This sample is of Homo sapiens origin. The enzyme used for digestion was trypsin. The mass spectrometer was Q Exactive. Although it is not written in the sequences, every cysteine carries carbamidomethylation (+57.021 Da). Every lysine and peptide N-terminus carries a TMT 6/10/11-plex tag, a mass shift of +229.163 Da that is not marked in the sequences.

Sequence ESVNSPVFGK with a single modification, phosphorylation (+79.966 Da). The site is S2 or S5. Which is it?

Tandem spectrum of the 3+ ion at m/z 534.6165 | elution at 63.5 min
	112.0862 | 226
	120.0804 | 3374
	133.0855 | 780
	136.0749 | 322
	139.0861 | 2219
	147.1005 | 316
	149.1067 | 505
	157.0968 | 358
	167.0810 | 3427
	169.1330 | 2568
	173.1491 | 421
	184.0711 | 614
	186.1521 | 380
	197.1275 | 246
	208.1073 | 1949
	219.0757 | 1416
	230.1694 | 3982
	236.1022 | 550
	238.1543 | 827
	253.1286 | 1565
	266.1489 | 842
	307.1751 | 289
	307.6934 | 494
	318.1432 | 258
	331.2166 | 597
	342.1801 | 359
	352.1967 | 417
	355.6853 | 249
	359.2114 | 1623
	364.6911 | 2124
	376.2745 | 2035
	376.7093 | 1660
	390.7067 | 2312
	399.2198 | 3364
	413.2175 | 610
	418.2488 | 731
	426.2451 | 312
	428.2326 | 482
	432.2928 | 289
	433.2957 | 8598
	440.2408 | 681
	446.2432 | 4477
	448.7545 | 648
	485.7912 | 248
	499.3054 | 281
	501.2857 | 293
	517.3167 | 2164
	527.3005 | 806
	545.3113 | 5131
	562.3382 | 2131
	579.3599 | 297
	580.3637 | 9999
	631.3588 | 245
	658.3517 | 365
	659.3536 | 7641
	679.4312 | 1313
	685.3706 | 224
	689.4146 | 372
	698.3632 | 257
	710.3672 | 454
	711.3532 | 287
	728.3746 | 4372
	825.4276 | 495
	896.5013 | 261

Ion evidence (b2 at 446.2432, b3 at 545.3113 and b4 at 659.3536) fits S5, not S2. The site is S5, that is, ESVNS(ph)PVFGK.

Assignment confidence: secure
Peak labels: 376.2745 (y1); 433.2957 (y2); 580.3637 (y3); 679.4312 (y4); 359.2114 (b1); 446.2432 (b2); 545.3113 (b3); 659.3536 (b4); 428.2326 (b2-H2O); 527.3005 (b3-H2O); 728.3746 (b5-H3PO4); 825.4276 (b6-H3PO4); 331.2166 (a1); 418.2488 (a2); 517.3167 (a3); 631.3588 (a4); 169.1330 (internal PV-CO); 197.1275 (internal PV); 120.0804 (Imm-F); 230.1694 (intact tag)